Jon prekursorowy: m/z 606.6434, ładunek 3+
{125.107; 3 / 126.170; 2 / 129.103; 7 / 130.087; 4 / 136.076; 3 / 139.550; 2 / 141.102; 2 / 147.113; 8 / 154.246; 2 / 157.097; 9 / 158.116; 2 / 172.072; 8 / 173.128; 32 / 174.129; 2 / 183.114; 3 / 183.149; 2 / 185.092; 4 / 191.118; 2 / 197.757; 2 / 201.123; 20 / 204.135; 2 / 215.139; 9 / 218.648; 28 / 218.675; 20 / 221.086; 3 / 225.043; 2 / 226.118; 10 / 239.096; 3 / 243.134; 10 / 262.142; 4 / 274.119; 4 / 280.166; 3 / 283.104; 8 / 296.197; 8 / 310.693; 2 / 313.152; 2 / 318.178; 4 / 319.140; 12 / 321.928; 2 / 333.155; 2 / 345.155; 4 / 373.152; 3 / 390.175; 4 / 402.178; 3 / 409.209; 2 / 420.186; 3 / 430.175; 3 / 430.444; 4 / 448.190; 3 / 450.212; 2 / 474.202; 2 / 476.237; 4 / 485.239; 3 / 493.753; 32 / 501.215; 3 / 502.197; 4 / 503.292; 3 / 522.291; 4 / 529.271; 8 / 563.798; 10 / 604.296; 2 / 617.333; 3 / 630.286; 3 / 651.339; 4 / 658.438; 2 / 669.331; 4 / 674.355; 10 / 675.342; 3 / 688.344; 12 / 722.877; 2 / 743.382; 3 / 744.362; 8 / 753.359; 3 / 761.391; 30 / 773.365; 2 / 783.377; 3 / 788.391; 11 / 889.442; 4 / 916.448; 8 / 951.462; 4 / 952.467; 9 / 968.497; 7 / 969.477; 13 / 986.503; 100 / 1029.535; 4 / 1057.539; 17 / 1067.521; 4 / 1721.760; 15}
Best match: LSLEGNFAPQSGNK(+57.02)NGK (fairly confident)
Calculated mass: 1816.9068 Da
Error: +0.9 ppm
Explained intensity: 63%
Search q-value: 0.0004
Protein: Voltage-dependent anion-selective channel (porin, Q94920)
Species: Drosophila melanogaster
Order taken from the database: L1-S2, L3-E4, G5-F7
Fragment matches:
| m/z | ion |
|---|---|
| 147.113 | y1 +K |
| 204.135 | y2 +G |
| 318.178 | y3 +N |
| 503.292 | y4 +K(+57.02) |
| 617.333 | y5 +N |
| 674.355 | y6 +G |
| 889.442 | y8 +QS |
| 986.503 | y9 +P |
| 493.753 | y9^2+ |
| 529.271 | y10^2+ +A |
| 688.344 | y13^2+ +GNF |
| 201.123 | b2 +LS |
| 761.391 | b7 |
| 1057.539 | b10 +APQ |
| 129.103 | y1-H2O |
| 130.087 | y1-NH3 |
| 968.497 | y9-H2O |
| 969.477 | y9-NH3 |
| 485.239 | y9-NH3^2+ |
| 183.114 | b2-H2O |
| 296.197 | b3-H2O |
| 743.382 | b7-H2O |
| 744.362 | b7-NH3 |
| 173.128 | a2 |
| 1029.535 | a10 |
| 172.072 | int(GN) |
| 215.139 | int(LE-CO) |
| 226.118 | int(PQ) |
| 243.134 | int(LE) |
| 313.152 | int(PQS) |
| 319.140 | int(GNF) |
| 333.155 | int(NFA) |
| 390.175 | int(GNFA) |
| 669.331 | int(PQSGNK(+57.02)) |
| 174.129 | a2 isotope |

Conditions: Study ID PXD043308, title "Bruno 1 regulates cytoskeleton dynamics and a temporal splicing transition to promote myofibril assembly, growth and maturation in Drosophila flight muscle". The specimen is from Drosophila melanogaster. Experimental condition: material: flight muscle. The enzyme used for digestion was trypsin. Acquisition details: instrument Q Exactive HF, fragmentation HCD.